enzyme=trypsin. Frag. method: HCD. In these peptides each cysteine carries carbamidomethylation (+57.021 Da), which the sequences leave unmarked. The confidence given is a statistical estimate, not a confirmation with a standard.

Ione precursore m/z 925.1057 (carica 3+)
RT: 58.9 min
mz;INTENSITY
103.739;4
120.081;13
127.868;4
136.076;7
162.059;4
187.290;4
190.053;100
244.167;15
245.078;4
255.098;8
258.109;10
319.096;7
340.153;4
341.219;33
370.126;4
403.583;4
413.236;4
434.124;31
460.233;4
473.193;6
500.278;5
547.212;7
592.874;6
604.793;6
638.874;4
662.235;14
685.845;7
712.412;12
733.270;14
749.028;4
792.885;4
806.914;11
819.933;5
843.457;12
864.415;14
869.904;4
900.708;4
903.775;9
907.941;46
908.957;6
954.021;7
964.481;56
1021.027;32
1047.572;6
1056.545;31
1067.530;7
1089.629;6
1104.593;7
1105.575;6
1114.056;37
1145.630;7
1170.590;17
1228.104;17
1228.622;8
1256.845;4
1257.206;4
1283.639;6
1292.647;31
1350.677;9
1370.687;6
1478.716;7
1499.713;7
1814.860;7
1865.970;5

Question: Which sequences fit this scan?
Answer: [Acetyl]-M[Oxidation]EDLDALLSDLETTTSHMPRSGAPK
Est. probability: 0.99

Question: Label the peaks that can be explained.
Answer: b1 (190.053); y18 2+ (964.481); y17 2+ (907.941); y21 2+ (1114.056); y19 2+ (1021.027); b3 (434.124); y20 2+ (1056.545); y24 2+ (1292.647); y23 2+ (1228.104); y22 2+ (1170.590); y2 (244.167); y16 2+ (864.415); b5 (662.235); b6 (733.270); y7 (712.412); y8 (843.457); y15 2+ (806.914); precursor-CH4SO 3+ (903.775); b2-CH4SO (255.098); b2 (319.096); b4 (547.212); y17 (1814.860); y13 2+ (685.845); y14 (1499.713); y10 (1067.530); y13 (1370.687); y24-H2O 2+ (1283.639); b3-CH4SO (370.126); a1 (162.059); ED internal (245.078)

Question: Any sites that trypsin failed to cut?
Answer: Cleavage was missed after R20, for a total of 1.